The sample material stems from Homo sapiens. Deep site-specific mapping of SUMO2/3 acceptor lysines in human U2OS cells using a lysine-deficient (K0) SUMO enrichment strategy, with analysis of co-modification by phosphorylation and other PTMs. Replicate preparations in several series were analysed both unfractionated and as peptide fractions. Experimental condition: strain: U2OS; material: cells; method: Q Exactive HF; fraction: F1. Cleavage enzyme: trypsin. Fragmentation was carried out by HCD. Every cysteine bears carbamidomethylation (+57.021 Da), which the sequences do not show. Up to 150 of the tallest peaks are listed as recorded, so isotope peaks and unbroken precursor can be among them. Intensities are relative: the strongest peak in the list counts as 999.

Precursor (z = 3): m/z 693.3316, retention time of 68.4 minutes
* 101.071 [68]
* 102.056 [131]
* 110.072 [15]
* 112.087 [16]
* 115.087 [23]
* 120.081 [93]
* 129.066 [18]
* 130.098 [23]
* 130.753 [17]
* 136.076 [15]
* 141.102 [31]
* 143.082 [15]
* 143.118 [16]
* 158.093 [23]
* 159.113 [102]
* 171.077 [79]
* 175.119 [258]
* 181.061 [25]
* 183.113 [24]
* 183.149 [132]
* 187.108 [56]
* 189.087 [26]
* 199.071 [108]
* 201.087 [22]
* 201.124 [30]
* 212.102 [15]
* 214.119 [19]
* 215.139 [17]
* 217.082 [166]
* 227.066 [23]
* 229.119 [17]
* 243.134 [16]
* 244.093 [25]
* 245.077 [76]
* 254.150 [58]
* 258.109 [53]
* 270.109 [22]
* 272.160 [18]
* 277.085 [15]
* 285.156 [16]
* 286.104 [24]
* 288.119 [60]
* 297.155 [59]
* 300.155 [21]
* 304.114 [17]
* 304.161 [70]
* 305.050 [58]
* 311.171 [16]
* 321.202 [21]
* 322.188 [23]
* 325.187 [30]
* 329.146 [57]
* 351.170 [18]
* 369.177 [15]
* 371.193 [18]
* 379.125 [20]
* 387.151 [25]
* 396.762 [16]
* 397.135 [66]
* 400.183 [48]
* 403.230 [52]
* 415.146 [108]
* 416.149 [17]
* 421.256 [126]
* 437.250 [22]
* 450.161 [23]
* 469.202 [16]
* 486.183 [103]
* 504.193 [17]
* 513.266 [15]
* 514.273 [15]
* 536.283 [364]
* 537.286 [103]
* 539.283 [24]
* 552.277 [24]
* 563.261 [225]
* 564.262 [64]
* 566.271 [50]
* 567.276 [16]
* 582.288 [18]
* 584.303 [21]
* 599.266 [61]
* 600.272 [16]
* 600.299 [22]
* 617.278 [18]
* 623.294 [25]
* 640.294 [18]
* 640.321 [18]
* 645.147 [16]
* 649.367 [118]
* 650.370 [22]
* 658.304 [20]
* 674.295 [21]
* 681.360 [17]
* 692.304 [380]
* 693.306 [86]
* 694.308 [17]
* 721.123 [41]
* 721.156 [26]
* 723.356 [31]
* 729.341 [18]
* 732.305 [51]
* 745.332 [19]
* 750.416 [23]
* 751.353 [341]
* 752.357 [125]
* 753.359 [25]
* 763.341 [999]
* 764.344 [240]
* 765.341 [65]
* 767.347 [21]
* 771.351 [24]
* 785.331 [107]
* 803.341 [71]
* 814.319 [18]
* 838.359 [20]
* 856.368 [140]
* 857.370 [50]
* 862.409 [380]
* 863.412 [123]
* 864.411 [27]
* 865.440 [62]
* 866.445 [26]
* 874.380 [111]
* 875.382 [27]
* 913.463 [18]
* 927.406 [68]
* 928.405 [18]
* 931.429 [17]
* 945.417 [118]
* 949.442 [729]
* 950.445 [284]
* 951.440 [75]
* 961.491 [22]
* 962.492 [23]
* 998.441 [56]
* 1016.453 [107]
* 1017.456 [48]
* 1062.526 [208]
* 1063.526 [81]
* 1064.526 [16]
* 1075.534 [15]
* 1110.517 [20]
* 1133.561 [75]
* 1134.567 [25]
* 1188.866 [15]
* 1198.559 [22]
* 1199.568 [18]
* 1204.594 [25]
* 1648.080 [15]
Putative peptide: ESSEALDAAAALSVAECVER
Confidence: secure
Precursor mass error: +4.6 ppm; Matched intensity: 64%; Backbone bonds with an ion: 16 of 19; From protein: NGFI-A-binding protein 1 (NAB1, Q13506); Protein's organism: Homo sapiens; Observed mass: 2076.973 Da
Marked peaks: 102.056 a1, 112.087 imm. R-NH3, 115.087 int. AA-CO, 143.082 int. AA, 158.093 y1-NH3, 159.113 int. SV-CO, 175.119 y1, 183.113 int. LS-H2O, 187.108 int. SV, 189.087 a2, 199.071 b2-H2O, 201.087 int. EA, 201.124 int. LS, 214.119 int. AAA, 217.082 b2, 229.119 int. LD, 254.150 int. ALS-H2O, 258.109 int. DAA, 270.109 int. SEA-H2O, 272.160 int. ALS, 285.156 int. AAAA, 286.104 b3-H2O, 288.119 int. SEA, 300.155 int. ALD, 304.114 b3, 304.161 y2, 329.146 int. DAAA, 371.193 int. ALDA, 403.230 y3, 415.146 b4-H2O, 416.149 b4-H2O isotope, 486.183 b5-H2O, 504.193 b5, 563.261 y4, 564.262 y4 isotope, 599.266 b6-H2O, 600.272 b6-H2O isotope, 617.278 b6, 674.295 y5-H2O, 732.305 b7, 745.332 y6-H2O, 763.341 y6, 764.344 y6 isotope, 765.341 y6 2nd isotope, 785.331 b8-H2O, 803.341 b8, 856.368 b9-H2O, 857.370 b9-H2O isotope, 862.409 y7, 863.412 y7 isotope, 864.411 y7 2nd isotope, 874.380 b9, 875.382 b9 isotope, 927.406 b10-H2O, 928.405 b10-H2O isotope, 931.429 y8-H2O, 945.417 b10, 949.442 y8, 950.445 y8 isotope, 951.440 y8 2nd isotope, 998.441 b11-H2O, 1016.453 b11, 1017.456 b11 isotope, 1062.526 y9, 1063.526 y9 isotope, 1064.526 y9 2nd isotope, 1133.561 y10, 1134.567 y10 isotope, 1198.559 b13-H2O, 1199.568 b13-H2O isotope, 1204.594 y11